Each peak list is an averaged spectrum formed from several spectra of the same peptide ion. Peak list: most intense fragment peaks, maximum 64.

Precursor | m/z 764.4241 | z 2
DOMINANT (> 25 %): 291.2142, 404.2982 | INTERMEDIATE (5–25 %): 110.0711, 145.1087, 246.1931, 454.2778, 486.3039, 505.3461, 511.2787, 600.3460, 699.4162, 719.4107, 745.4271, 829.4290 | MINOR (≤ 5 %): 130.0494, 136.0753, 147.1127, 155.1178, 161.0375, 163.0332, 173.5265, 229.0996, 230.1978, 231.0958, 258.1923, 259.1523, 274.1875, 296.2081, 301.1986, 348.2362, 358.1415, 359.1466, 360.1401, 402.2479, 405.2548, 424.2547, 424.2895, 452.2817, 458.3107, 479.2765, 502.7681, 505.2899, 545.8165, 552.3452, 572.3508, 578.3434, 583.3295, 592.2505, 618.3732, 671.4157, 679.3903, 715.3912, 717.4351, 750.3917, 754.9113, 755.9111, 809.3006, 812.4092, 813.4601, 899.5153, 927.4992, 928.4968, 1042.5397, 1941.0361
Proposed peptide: [iTRAQ4plex]-IVENVNNFYK[iTRAQ4plex] (firm, 99%)
Modified residues: an iTRAQ 4-plex tag on the N-terminus and an iTRAQ 4-plex tag on K10
Formula: C65[13C]6H110N16[15N]2O19
Intensity explained: 60%
Fragment assignments: 291.2142 = y1 | 454.2778 = y2 | 715.3912 = y4 | 829.4290 = y5 | 928.4968 = y6 | 1042.5397 = y7 | 258.1923 = b1 | 486.3039 = b3 | 600.3460 = b4 | 699.4162 = b5 | 813.4601 = b6 | 927.4992 = b7 | 274.1875 = y1-NH3 | 583.3295 = y3-H2O | 812.4092 = y5-NH3 | 230.1978 = a1 | 458.3107 = a3 | 572.3508 = a4 | 671.4157 = a5 | 899.5153 = a7 | 755.9111 = precursor-NH3 2+ | 136.0753 = immonium Y | 145.1087 = intact tag

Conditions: Source organism: Plasmodium falciparum. Tandem mass spectra were obtained by HCD.